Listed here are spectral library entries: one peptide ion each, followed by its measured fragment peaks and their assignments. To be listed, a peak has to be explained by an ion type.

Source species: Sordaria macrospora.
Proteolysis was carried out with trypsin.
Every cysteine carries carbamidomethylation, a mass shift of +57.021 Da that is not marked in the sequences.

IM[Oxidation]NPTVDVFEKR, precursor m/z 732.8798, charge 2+
mass_to_charge:1090.583 | height:100.0 | ann:y9
mass_to_charge:1204.627 | height:64.4 | ann:y10
mass_to_charge:261.126 | height:38.0 | ann:b2
mass_to_charge:793.420 | height:29.6 | ann:y6
mass_to_charge:678.393 | height:19.6 | ann:y5
mass_to_charge:375.169 | height:18.0 | ann:b3
mass_to_charge:545.799 | height:14.9 | ann:y9++
mass_to_charge:993.540 | height:14.8 | ann:y8
mass_to_charge:892.488 | height:12.9 | ann:y7
mass_to_charge:303.213 | height:12.7 | ann:y2
mass_to_charge:311.171 | height:12.0 | ann:b3-CH4SO
mass_to_charge:262.086 | height:10.6 | ann:M[Oxidation]N internal
mass_to_charge:175.119 | height:9.7 | ann:y1
mass_to_charge:700.881 | height:9.5 | ann:prec-CH4SO++
mass_to_charge:579.324 | height:8.3 | ann:y4
mass_to_charge:1187.601 | height:8.0 | ann:y10-NH3
mass_to_charge:602.819 | height:7.9 | ann:y10++
mass_to_charge:676.337 | height:7.7 | ann:y11++
mass_to_charge:197.128 | height:7.5 | ann:b2-CH4SO
mass_to_charge:1072.578 | height:4.9 | ann:y9-H2O
mass_to_charge:644.335 | height:3.8 | ann:y11-CH4SO++
mass_to_charge:594.308 | height:3.7 | ann:y10-NH3++
mass_to_charge:413.202 | height:3.3 | ann:PTVD internal
mass_to_charge:212.103 | height:3.2 | ann:NP internal
mass_to_charge:1186.610 | height:3.1 | ann:y10-H2O
mass_to_charge:432.255 | height:2.9 | ann:y3
mass_to_charge:1073.555 | height:2.8 | ann:y9-NH3
mass_to_charge:120.081 | height:2.2 | ann:F immonium
mass_to_charge:171.113 | height:2.0 | ann:PT-CO internal
mass_to_charge:199.108 | height:1.5 | ann:PT internal
mass_to_charge:775.404 | height:1.5 | ann:y6-H2O
mass_to_charge:975.525 | height:1.3 | ann:y8-H2O
mass_to_charge:313.150 | height:1.1 | ann:NPT internal
Confidence: firm, 99%

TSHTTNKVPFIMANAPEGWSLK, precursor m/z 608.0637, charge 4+
mass_to_charge:816.425 | height:100.0 | ann:y7
mass_to_charge:719.372 | height:22.9 | ann:y6
mass_to_charge:590.331 | height:20.9 | ann:y5
mass_to_charge:245.129 | height:19.5 | ann:PF internal
mass_to_charge:358.212 | height:11.9 | ann:PFI internal
mass_to_charge:217.134 | height:11.1 | ann:PF-CO internal
mass_to_charge:869.449 | height:10.7 | ann:b8
mass_to_charge:1226.647 | height:9.4 | ann:b11
mass_to_charge:851.435 | height:8.5 | ann:b8-H2O
mass_to_charge:701.367 | height:6.9 | ann:y6-H2O
mass_to_charge:770.382 | height:6.3 | ann:b7
mass_to_charge:347.228 | height:5.8 | ann:y3
mass_to_charge:227.102 | height:5.2 | ann:PE internal
mass_to_charge:1001.499 | height:5.0 | ann:y9
mass_to_charge:1357.690 | height:4.1 | ann:b12
mass_to_charge:887.452 | height:3.8 | ann:y8
mass_to_charge:489.253 | height:3.6 | ann:PFIM internal
mass_to_charge:260.198 | height:3.6 | ann:y2
mass_to_charge:186.088 | height:3.4 | ann:AN internal
mass_to_charge:284.124 | height:3.4 | ann:PEG internal
mass_to_charge:1428.721 | height:3.3 | ann:b13
mass_to_charge:199.108 | height:3.2 | ann:PE-CO internal
mass_to_charge:326.146 | height:2.5 | ann:b3
mass_to_charge:427.195 | height:2.2 | ann:b4
mass_to_charge:470.205 | height:2.1 | ann:PEGW internal
mass_to_charge:1072.535 | height:2.1 | ann:y10
mass_to_charge:560.293 | height:2.0 | ann:PFIMA internal
mass_to_charge:533.305 | height:1.8 | ann:y4
mass_to_charge:510.228 | height:1.6 | ann:b5-H2O
mass_to_charge:674.334 | height:1.6 | ann:PFIMAN internal
mass_to_charge:1113.558 | height:1.5 | ann:b10
mass_to_charge:317.129 | height:1.5 | ann:MAN internal
mass_to_charge:1055.521 | height:1.4 | ann:y10-NH3
mass_to_charge:203.085 | height:1.3 | ann:MA internal
mass_to_charge:308.136 | height:1.3 | ann:b3-H2O
mass_to_charge:313.128 | height:1.2 | ann:b6-NH3++
mass_to_charge:244.107 | height:1.1 | ann:GW internal
mass_to_charge:670.332 | height:1.1 | ann:b12-H2O++
mass_to_charge:331.141 | height:1.0 | ann:GWS internal
Confidence: firm, 99%

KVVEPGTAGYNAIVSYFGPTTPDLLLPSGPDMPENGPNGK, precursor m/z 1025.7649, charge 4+
mass_to_charge:1396.613 | height:100.0 | ann:y14
mass_to_charge:1187.606 | height:31.9 | ann:b12
mass_to_charge:812.391 | height:30.2 | ann:y8
mass_to_charge:1155.509 | height:14.0 | ann:y11
mass_to_charge:1212.531 | height:10.2 | ann:y12
mass_to_charge:456.282 | height:8.5 | ann:b4
mass_to_charge:943.429 | height:7.9 | ann:y9
mass_to_charge:1509.705 | height:7.1 | ann:y15
mass_to_charge:1468.776 | height:6.3 | ann:b15-H2O
mass_to_charge:1300.682 | height:6.1 | ann:b13
mass_to_charge:326.172 | height:5.4 | ann:VEP internal
mass_to_charge:586.300 | height:5.3 | ann:y6
mass_to_charge:2304.131 | height:5.1 | ann:y23
mass_to_charge:439.255 | height:4.9 | ann:b4-NH3
mass_to_charge:1116.570 | height:4.6 | ann:b11
mass_to_charge:1378.594 | height:4.4 | ann:y14-H2O
mass_to_charge:552.339 | height:4.4 | ann:PDLLL internal
mass_to_charge:1486.804 | height:4.3 | ann:b15
mass_to_charge:454.191 | height:4.1 | ann:PSGPD internal
mass_to_charge:472.254 | height:4.1 | ann:y5
mass_to_charge:1400.766 | height:3.8 | ann:b14 isotope
mass_to_charge:2135.097 | height:3.7 | ann:b21-H2O
mass_to_charge:1632.846 | height:3.6 | ann:b16-NH3
mass_to_charge:795.370 | height:3.4 | ann:y8-NH3
mass_to_charge:1947.932 | height:3.4 | ann:y19
mass_to_charge:1299.572 | height:3.4 | ann:y13
mass_to_charge:1853.939 | height:3.3 | ann:b18
mass_to_charge:1796.931 | height:2.9 | ann:b17
mass_to_charge:1399.758 | height:2.8 | ann:b14
mass_to_charge:1622.794 | height:2.8 | ann:y16
mass_to_charge:650.856 | height:2.7 | ann:b13++
mass_to_charge:1002.528 | height:2.6 | ann:b10
mass_to_charge:569.263 | height:2.6 | ann:y6-NH3
mass_to_charge:782.441 | height:2.4 | ann:b8
mass_to_charge:1649.854 | height:2.3 | ann:b16
mass_to_charge:415.230 | height:2.1 | ann:y4
mass_to_charge:927.470 | height:2.1 | ann:b18++
mass_to_charge:755.345 | height:1.6 | ann:y15++
mass_to_charge:1174.590 | height:1.6 | ann:b23-NH3++
mass_to_charge:926.399 | height:1.6 | ann:y9-NH3
mass_to_charge:512.235 | height:1.5 | ann:PTTPD internal
mass_to_charge:339.167 | height:1.5 | ann:PSGP internal
mass_to_charge:839.466 | height:1.4 | ann:b9
mass_to_charge:327.239 | height:1.4 | ann:b3
mass_to_charge:711.411 | height:1.3 | ann:b7
mass_to_charge:547.252 | height:1.3 | ann:PGTAGY internal
mass_to_charge:411.259 | height:1.3 | ann:LLPS internal
mass_to_charge:1492.683 | height:1.2 | ann:y15-NH3
mass_to_charge:625.318 | height:1.1 | ann:PTTPDL internal
mass_to_charge:438.272 | height:1.1 | ann:b4-H2O
mass_to_charge:690.310 | height:1.1 | ann:y14-NH3++
Confidence: firm, 99%

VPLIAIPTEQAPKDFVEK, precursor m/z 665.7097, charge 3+
mass_to_charge:1388.709 | height:100.0 | ann:y12
mass_to_charge:862.468 | height:32.0 | ann:y7
mass_to_charge:211.143 | height:24.5 | ann:PL internal
mass_to_charge:183.149 | height:20.8 | ann:PL-CO internal
mass_to_charge:395.262 | height:17.0 | ann:PLIA internal
mass_to_charge:197.128 | height:16.4 | ann:b2
mass_to_charge:298.212 | height:14.6 | ann:LIA internal
mass_to_charge:1501.790 | height:12.9 | ann:y13
mass_to_charge:169.133 | height:10.7 | ann:a2
mass_to_charge:310.211 | height:10.6 | ann:b3
mass_to_charge:324.227 | height:10.3 | ann:PLI internal
mass_to_charge:1685.905 | height:8.8 | ann:y15
mass_to_charge:933.497 | height:8.4 | ann:y8
mass_to_charge:171.113 | height:7.5 | ann:PT-CO internal
mass_to_charge:185.128 | height:7.5 | ann:IA internal
mass_to_charge:227.175 | height:7.4 | ann:LI internal
mass_to_charge:527.245 | height:7.3 | ann:PTEQA internal
mass_to_charge:1291.639 | height:7.0 | ann:y11
mass_to_charge:508.352 | height:6.7 | ann:PLIAI internal
mass_to_charge:157.134 | height:6.2 | ann:IA-CO internal
mass_to_charge:199.181 | height:5.0 | ann:LI-CO internal
mass_to_charge:494.334 | height:4.8 | ann:b5
mass_to_charge:258.145 | height:4.6 | ann:y2-H2O
mass_to_charge:147.113 | height:4.5 | ann:y1
mass_to_charge:456.208 | height:3.8 | ann:PTEQ internal
mass_to_charge:522.291 | height:3.8 | ann:y4
mass_to_charge:276.155 | height:3.4 | ann:y2
mass_to_charge:587.317 | height:3.1 | ann:PKDFV internal
mass_to_charge:423.297 | height:3.0 | ann:b4
mass_to_charge:199.108 | height:2.9 | ann:PT internal
mass_to_charge:686.353 | height:2.9 | ann:y12-NH3++
mass_to_charge:716.362 | height:2.6 | ann:PKDFVE internal
mass_to_charge:328.151 | height:2.4 | ann:PTE internal
mass_to_charge:1044.544 | height:2.3 | ann:y9-NH3
mass_to_charge:786.914 | height:1.9 | ann:y14++
mass_to_charge:802.439 | height:1.8 | ann:b15-NH3++
mass_to_charge:637.328 | height:1.8 | ann:y5
mass_to_charge:1371.688 | height:1.7 | ann:y12-NH3
mass_to_charge:607.421 | height:1.5 | ann:b6
mass_to_charge:181.098 | height:1.4 | ann:PT-H2O internal
mass_to_charge:282.181 | height:1.4 | ann:AIP internal
mass_to_charge:310.141 | height:1.4 | ann:PTE-H2O internal
mass_to_charge:1116.633 | height:1.3 | ann:b11-NH3
mass_to_charge:685.844 | height:1.2 | ann:y12-H2O++
mass_to_charge:375.224 | height:1.0 | ann:y3
Confidence: firm, 99%